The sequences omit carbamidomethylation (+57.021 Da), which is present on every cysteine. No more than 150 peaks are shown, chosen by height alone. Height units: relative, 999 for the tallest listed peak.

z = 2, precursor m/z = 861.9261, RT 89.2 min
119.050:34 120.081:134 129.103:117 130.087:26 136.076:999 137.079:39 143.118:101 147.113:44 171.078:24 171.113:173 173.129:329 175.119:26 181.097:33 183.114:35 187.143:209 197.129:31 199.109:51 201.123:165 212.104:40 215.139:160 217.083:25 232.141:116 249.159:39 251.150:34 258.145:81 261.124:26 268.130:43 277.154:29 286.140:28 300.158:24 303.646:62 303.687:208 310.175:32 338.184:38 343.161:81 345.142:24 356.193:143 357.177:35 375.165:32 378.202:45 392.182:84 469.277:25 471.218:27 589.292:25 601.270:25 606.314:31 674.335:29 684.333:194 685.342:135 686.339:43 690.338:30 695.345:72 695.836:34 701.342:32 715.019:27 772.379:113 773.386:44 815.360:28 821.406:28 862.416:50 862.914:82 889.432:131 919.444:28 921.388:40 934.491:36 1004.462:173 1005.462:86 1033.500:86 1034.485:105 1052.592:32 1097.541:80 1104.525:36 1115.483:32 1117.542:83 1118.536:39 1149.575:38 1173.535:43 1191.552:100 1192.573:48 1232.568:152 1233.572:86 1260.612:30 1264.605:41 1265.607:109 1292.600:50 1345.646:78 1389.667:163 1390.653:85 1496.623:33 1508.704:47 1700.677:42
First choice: TLYLDIDAQTELDGR
Est. probability: 90%
Other candidates: -
Elemental formula: C74H119N19O28 | Theoretical neutral mass: 1721.8472 Da | Error: -5.5 ppm | Share of listed intensity explained: 39% | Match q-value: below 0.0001 | From protein: DNA-directed RNA polymerase subunit epsilon (rpoY, Q8DVU6) | Protein positions: 22-36 | Species: Streptococcus mutans | Precursor neutral mass: 1721.838 Da
Annotated peaks: 136.076: Imm-Y, 137.079: Imm-Y isotope, 175.119: y1, 187.143: a2, 197.129: b2-H2O, 215.139: b2, 232.141: y2, 286.140: int LDG, 378.202: b3, 392.182: int YLD, 589.292: y5, 606.314: b5, 690.338: y6, 889.432: y8, 1004.462: y9, 1005.462: y9 isotope, 1033.500: b9, 1117.542: y10, 1118.536: y10 isotope, 1232.568: y11, 1233.572: y11 isotope, 1345.646: y12, 1508.704: y13

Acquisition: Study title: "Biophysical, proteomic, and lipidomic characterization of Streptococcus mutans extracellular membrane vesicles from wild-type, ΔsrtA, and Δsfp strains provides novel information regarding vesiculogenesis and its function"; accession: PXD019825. The sample was sourced from Streptococcus mutans serotype C. Sample conditions: material: cytoplasmic membrane; medium: Terleckyj defined medium; genotype: wild type. The proteins underwent trypsin digestion. Data acquired on Q Exactive HF.